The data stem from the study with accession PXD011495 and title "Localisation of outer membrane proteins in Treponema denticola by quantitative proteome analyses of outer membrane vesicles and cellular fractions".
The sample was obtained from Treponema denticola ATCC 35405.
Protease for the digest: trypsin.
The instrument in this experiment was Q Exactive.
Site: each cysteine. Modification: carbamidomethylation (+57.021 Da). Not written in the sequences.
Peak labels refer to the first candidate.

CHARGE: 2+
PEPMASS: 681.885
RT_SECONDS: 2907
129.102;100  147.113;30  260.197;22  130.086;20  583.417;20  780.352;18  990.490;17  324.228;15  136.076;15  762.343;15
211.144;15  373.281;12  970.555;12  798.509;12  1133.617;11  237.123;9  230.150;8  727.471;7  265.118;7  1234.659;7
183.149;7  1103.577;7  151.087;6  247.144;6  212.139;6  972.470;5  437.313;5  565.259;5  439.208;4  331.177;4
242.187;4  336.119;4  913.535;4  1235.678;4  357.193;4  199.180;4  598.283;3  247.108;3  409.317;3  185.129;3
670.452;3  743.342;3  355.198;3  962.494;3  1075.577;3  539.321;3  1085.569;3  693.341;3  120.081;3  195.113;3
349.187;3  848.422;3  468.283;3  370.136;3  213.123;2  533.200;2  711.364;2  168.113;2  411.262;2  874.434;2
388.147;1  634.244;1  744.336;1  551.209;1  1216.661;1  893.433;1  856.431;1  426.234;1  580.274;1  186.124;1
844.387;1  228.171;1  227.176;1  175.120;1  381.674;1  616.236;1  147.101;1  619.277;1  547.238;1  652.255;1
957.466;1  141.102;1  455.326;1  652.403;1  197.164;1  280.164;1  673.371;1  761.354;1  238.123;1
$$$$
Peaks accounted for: 147.11 [y1]; 260.20 [y2]; 373.28 [y3]; 583.42 [y5]; 670.45 [y6]; 727.47 [y7]; 798.51 [y8]; 913.54 [y9]; 970.56 [y10]; 1133.62 [y11]; 1234.66 [y12]; 230.15 [b2]; 565.26 [b5]; 780.35 [b8]; 439.21 [b9(2+)]; 990.49 [b10]; 1103.58 [b11]; 1216.66 [b12]; 129.10 [y1-H2O]; 130.09 [y1-NH3]; 242.19 [y2-H2O]; 212.14 [b2-H2O]; 213.12 [b2-NH3]; 619.28 [b6-NH3]; 762.34 [b8-H2O]; 381.67 [b8-H2O(2+)]; 972.47 [b10-H2O]; 1085.57 [b11-H2O]; 962.49 [a10]; 1075.58 [a11]; 673.37 [parent-NH3(2+)]; 183.15 [int(PL-CO)]; 199.18 [int(LL-CO)]; 211.14 [int(PL)]; 227.18 [int(LL)]; 237.12 [int(TY-CO)]; 247.11 [int(TY-H2O)]; 265.12 [int(TY)]; 324.23 [int(PLL)]; 336.12 [int(YGD)]; 355.20 [int(GSPL)]; 411.26 [int(SPLL)]; 437.31 [int(PLLL)]; 136.08 [immonium Y]
Possible peptides:
#1 KTYGDAGSPLLLK [very strong, 99%]
Molecular formula: C62H103N15O19 | Matched intensity: 82% | From protein: Pyruvate, phosphate dikinase (TDE_0844, Q73PF5) | Residues: 78-90 | Protein's organism: Treponema denticola | Neutral mass: 1361.755 Da